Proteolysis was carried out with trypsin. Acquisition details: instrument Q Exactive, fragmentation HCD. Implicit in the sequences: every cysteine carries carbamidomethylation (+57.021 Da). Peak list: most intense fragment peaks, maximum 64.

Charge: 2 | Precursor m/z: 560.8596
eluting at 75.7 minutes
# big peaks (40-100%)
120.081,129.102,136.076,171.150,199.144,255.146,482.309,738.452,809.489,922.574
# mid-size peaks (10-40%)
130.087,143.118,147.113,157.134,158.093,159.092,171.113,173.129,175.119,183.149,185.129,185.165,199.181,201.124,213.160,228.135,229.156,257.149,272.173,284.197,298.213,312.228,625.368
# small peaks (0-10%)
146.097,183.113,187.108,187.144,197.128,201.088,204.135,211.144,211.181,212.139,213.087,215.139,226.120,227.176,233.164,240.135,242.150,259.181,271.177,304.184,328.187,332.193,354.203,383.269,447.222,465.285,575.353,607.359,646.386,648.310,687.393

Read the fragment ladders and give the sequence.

For the precursor at m/z 560.8596 in charge state 2+, the neutral mass is 1119.705 Da.

y ions: C-terminus first, starting mass water plus a proton (19.018):
y1 175.119: +156.101 = R
y2 272.173: +97.054 = P
y4 482.309: +210.136 = a mass that would fit L/I + P
y5 625.368: +143.059 = E(+14.02)
y6 738.452: +113.084 = L/I
y7 809.489: +71.037 = A
y8 922.574: +113.085 = L/I
How far from the last y ion to MH+? 198.14 = maybe V + V

b series, read from the N-terminus, starting from a proton (1.007):
b2 199.144: +198.137 = maybe V + V
b3 312.228: +113.084 = L/I
b4 383.269: +71.041 = A

From these steps alone: <gap 198.137>LALE(me)<gap 210.136>PR. Leu and Ile weigh the same, so both are written L.

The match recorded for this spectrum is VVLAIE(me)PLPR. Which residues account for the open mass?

VV weighs 198.137, for the gap of 198.137.
PL weighs 210.137, for the gap of 210.136.
Peptide mass: 1119.702 Da (calculated).

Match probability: 90%
Fragment assignments: 157.13 int LA-CO; 158.09 y1-NH3; 171.15 a2; 175.12 y1; 183.15 int PL-CO; 185.13 int LA; 185.17 int VL-CO; 199.14 b2; 211.14 int PL; 213.16 int VL; 229.16 int IE(me)-CO; 255.15 y2-NH3; 257.15 int IE(me); 272.17 y2; 284.20 int VLA; 298.21 int LAI; 304.18 y5-H2O++; 312.23 b3; 328.19 int AIE(me); 354.20 int IE(me)P; 383.27 b4; 465.29 y4-NH3; 482.31 y4; 607.36 y5-H2O; 625.37 y5; 738.45 y6; 809.49 y7; 922.57 y8